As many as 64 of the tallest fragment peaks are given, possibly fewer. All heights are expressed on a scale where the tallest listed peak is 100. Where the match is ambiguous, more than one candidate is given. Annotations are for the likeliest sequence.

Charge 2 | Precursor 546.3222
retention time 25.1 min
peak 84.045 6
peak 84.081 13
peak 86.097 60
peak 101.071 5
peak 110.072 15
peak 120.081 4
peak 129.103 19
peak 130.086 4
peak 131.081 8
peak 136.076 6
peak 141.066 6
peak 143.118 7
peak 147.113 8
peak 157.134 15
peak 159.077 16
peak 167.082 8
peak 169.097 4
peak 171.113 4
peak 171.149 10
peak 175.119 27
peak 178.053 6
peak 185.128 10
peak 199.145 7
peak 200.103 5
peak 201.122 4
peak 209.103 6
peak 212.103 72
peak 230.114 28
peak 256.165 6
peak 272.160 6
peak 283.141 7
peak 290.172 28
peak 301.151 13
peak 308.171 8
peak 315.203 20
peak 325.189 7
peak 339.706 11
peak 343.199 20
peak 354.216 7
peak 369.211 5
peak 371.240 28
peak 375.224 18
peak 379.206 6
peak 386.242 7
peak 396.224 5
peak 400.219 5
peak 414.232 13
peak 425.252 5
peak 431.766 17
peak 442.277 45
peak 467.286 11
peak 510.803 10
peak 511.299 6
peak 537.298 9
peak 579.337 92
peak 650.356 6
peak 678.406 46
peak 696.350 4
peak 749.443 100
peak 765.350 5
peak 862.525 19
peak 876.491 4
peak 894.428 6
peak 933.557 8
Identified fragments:
mz,ion
86.10,imm. L/I
110.07,imm. H
131.08,a2
141.07,b2-H2O
143.12,int(AV-CO)
157.13,int(AI-CO)
159.08,b2
169.10,int(AP)
171.11,int(AV)
175.12,y1
185.13,int(AI)
209.10,int(HA)
212.10,b3-H2O
230.11,b3
256.17,int(AIA)
272.16,int(SAI)
290.17,y5^2
308.17,int(AVH)
315.20,a4
325.19,b4-H2O
339.71,y6^2
343.20,b4
354.22,y3-NH3
371.24,y3
375.22,y7^2
379.21,int(AVHA)
386.24,a5
396.22,b5-H2O
414.23,b5
425.25,y4-NH3
431.77,y8^2
442.28,y4
467.29,y9^2
510.80,y10^2
579.34,y5
650.36,b7
678.41,y6
749.44,y7
862.53,y8
933.56,y9
Best match: ASAIAVHAPVR
Est. probability: 99%
Competing matches: -
PTMs: none
Molecular formula: C48H82N16O13
Precursor mass error: +4.7 ppm
Share of listed intensity explained: 83%
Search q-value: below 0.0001
Protein match: Cytidylate kinase (cmk, A0A119XAQ5)
Protein positions: 101-111
Residues whose order the peaks leave open: P9-V10

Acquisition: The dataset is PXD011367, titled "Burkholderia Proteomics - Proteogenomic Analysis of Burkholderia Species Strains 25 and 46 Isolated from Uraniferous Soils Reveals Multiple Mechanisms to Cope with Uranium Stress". The origin of the sample is Burkholderia sp. H5.7(2011). Recorded for this sample: strain: SRS-46; genome: SAMN08567954; material: cells; treatment: uranyl nitrate; dose: 1000 µM uranium; time: 1 day; medium: 4 M medium with 0.04% yeast extract. Proteins were proteolysed with trypsin. Tandem mass spectra were obtained on Q Exactive.